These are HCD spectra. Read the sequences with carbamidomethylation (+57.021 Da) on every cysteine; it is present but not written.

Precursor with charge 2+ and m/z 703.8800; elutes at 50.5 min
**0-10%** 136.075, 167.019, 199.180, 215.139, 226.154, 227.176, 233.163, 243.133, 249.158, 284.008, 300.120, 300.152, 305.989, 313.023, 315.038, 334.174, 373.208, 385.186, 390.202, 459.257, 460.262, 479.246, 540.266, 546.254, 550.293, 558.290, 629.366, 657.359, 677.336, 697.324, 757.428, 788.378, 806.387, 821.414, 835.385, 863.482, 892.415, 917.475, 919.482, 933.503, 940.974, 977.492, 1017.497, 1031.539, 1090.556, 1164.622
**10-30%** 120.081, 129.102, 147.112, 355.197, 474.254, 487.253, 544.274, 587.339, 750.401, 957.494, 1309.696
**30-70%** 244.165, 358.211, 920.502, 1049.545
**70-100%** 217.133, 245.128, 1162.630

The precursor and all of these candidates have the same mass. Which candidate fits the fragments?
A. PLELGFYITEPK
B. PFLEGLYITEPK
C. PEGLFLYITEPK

Candidate B. Matching the b and y ions to the spectrum gives 9 for A, 17 for B and 11 for C.

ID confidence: confident, 99%
Interpreted peaks: 217.133 -> a2, 245.128 -> b2, 1162.630 -> y10, 920.502 -> y8, 1049.545 -> y9, 244.165 -> y2, 358.211 -> b3, 1309.696 -> y11, 120.081 -> Imm-F, 750.401 -> y6, 474.254 -> y4, 487.253 -> b4, 587.339 -> y5, 129.102 -> y1-H2O, 147.112 -> y1, 355.197 -> y3-H2O, 544.274 -> b5, 657.359 -> b6, 226.154 -> y2-H2O, 629.366 -> a6, 1031.539 -> y9-H2O, 243.133 -> int LE, 136.075 -> Imm-Y, 863.482 -> y7, 933.503 -> b8, 300.152 -> int LEG, 373.208 -> y3, 215.139 -> int IT, 390.202 -> int FLE, 459.257 -> a4, 334.174 -> int GLY